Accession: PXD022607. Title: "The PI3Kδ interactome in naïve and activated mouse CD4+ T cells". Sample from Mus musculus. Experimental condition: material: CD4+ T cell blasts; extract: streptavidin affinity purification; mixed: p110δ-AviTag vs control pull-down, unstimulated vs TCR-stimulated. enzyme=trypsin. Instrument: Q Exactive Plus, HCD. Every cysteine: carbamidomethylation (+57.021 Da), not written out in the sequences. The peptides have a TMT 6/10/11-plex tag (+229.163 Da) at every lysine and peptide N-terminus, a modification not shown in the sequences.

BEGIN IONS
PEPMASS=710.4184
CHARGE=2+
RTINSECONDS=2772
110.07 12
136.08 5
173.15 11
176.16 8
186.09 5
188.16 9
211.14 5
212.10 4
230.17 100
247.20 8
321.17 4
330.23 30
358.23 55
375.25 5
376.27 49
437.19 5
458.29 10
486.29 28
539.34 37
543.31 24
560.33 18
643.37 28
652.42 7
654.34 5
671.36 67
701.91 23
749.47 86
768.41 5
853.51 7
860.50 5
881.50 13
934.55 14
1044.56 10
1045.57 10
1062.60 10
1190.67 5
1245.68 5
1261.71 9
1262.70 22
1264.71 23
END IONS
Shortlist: {"QQGQPLYK": "secure, 99%"}
Modifications: only the fixed ones | Monoisotopic mass: 1418.8287 Da | Cleavages seen: 7 of 7 | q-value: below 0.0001 | Protein: Actin-related protein 8 (Actr8, Q8R2S9) | Position in protein: 81-88 | Organism: Mus musculus | Precursor neutral mass: 1418.822 Da | Residues the ladder does not order: none
Identified fragments: 230.17 -> cleaved tag, 749.47 -> y4, 671.36 -> b4, 358.23 -> b1, 376.27 -> y1, 539.34 -> y2, 330.23 -> a1, 486.29 -> b2, 643.37 -> a4, 543.31 -> b3, 701.91 -> parent-NH3++, 934.55 -> y6, 881.50 -> b6, 458.29 -> a2, 1045.57 -> y7-NH3, 1062.60 -> y7, 1044.56 -> b7, 652.42 -> y3, 853.51 -> a6, 136.08 -> immonium Y, 186.09 -> internal QG, 860.50 -> y5-NH3, 211.14 -> internal PL, 654.34 -> b4-NH3, 768.41 -> b5